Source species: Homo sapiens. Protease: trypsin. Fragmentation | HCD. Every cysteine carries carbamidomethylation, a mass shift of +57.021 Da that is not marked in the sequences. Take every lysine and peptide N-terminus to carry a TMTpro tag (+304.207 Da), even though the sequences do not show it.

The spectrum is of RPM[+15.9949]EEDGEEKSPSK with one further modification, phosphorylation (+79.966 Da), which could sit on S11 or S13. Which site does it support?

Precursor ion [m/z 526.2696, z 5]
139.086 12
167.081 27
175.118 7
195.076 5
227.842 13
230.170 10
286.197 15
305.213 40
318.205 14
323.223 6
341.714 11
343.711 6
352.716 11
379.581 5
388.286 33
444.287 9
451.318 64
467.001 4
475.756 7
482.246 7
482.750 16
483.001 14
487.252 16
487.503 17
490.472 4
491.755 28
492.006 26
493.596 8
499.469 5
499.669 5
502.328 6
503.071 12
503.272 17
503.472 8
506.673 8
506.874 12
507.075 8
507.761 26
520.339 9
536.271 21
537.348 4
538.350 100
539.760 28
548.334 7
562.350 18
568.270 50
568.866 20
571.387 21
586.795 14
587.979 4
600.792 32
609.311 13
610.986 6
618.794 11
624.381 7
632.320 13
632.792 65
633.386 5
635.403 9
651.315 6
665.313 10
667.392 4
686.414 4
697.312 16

site: S11 | peptide: RPM[+15.9949]EEDGEEKS[+79.9663]PSK. A fit to y3++ at 318.205, y2 at 538.350 and y3 at 635.403 is obtained with S11 and not with S13.

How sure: almost certain, 99%
Annotation: 305.213 -> intact tag; 318.205 -> y3++; 352.716 -> y4-H3PO4++; 451.318 -> y1; 482.246 -> b5++; 506.673 -> prec-H3PO4^5; 506.874 -> prec-H3PO4^5 13C; 507.075 -> prec-H3PO4^5 13C2; 520.339 -> y2-H2O; 538.350 -> y2; 539.760 -> b6++; 562.350 -> EK internal; 568.270 -> b7++; 568.866 -> y5-H3PO4++; 609.311 -> b10+++; 632.792 -> b8++; 633.386 -> y6-H3PO4++; 635.403 -> y3; 697.312 -> b9++